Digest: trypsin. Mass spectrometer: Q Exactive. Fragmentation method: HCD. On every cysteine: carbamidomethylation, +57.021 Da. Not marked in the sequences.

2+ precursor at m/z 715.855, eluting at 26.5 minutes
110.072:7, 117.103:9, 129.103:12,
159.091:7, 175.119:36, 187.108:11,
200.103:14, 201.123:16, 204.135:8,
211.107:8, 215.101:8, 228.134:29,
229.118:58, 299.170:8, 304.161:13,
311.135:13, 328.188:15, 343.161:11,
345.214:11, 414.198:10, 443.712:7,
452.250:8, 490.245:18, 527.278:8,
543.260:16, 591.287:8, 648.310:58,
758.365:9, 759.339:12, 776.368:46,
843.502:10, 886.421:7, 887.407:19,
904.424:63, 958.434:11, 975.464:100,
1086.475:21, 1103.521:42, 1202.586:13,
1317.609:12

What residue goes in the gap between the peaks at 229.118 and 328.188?
For a gap of 99.070, the match is valine (V), with residue mass 99.068.

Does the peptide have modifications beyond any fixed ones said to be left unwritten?
No.

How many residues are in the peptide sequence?
12 residues long.

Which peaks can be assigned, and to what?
[(175.119, "y1"), (304.161, "y2"), (490.245, "y3"), (591.287, "y4"), (648.310, "y5"), (776.368, "y6"), (904.424, "y7"), (975.464, "y8"), (1103.521, "y9"), (1202.586, "y10"), (1317.609, "y11"), (229.118, "b2"), (328.188, "b3"), (527.278, "b5"), (759.339, "y6-NH3"), (886.421, "y7-H2O"), (887.407, "y7-NH3"), (443.712, "y7-H2O++"), (958.434, "y8-NH3"), (543.260, "y9-H2O++"), (211.107, "b2-H2O"), (201.123, "a2"), (187.108, "internal DV-CO"), (200.103, "internal QA"), (215.101, "internal DV"), (228.134, "internal VQ"), (299.170, "internal VQA"), (343.161, "internal DVQ"), (414.198, "internal DVQA"), (159.091, "immonium W")]

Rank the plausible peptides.
  IDVQAQQGTWER: 99%

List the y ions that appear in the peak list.
y1, y2, y3, y4, y5, y6, y7, y8, y9, y10 and y11.

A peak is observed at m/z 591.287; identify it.
Peak at m/z 591.287, assigned y4: the last 4 residues (TWER), charge 1+.